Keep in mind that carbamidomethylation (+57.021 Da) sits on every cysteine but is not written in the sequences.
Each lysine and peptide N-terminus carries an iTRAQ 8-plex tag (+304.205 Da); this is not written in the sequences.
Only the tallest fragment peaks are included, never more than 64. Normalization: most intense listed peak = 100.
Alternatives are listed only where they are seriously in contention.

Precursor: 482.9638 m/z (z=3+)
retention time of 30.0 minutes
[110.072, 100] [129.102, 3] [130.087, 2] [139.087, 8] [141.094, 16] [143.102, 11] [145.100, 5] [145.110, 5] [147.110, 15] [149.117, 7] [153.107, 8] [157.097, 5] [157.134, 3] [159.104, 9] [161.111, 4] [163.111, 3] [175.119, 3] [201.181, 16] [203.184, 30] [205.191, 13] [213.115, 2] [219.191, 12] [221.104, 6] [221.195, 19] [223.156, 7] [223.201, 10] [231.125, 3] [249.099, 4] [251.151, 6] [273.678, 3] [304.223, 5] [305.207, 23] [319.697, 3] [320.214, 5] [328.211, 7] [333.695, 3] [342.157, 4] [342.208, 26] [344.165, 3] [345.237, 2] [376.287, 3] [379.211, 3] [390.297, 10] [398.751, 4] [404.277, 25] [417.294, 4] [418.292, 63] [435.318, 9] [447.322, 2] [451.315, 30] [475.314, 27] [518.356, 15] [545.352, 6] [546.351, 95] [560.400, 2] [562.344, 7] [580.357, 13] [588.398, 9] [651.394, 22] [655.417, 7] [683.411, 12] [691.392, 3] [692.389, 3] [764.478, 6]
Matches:
1. LQHLAEK [98%]
PTMs: only the fixed ones
Molecular formula: C51[13C]14H111N17[15N]2O17
Error: -8.3 ppm
Share of listed intensity explained: 51%
Bond coverage: 6 of 6
Order not fixed by the main ion series: none
Fragment ions: 451.315 y1 +K, 580.357 y2 +E, 651.394 y3 +A, 764.478 y4 +L, 418.292 b1 +L, 546.351 b2 +Q, 683.411 b3 +H, 342.208 b3²⁺, 398.751 b4²⁺ +L, 562.344 y2-H2O, 333.695 b3-NH3²⁺, 390.297 a1, 518.356 a2, 655.417 a3, 110.072 imm. H

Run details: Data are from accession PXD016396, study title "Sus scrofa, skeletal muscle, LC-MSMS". Species of origin: Sus scrofa domesticus. The sample: run type: fraction series; strain: Duroc x Landrace x Large White crossbred; material: longissimus dorsi skeletal muscle; multiplexed diets: control (1.31% lysine), lysine deficiency (0.83% lysine), lysine rescue, pooled reference; fraction: 14. Digestion protease: trypsin. Spectra from Orbitrap Fusion, fragmentation method HCD.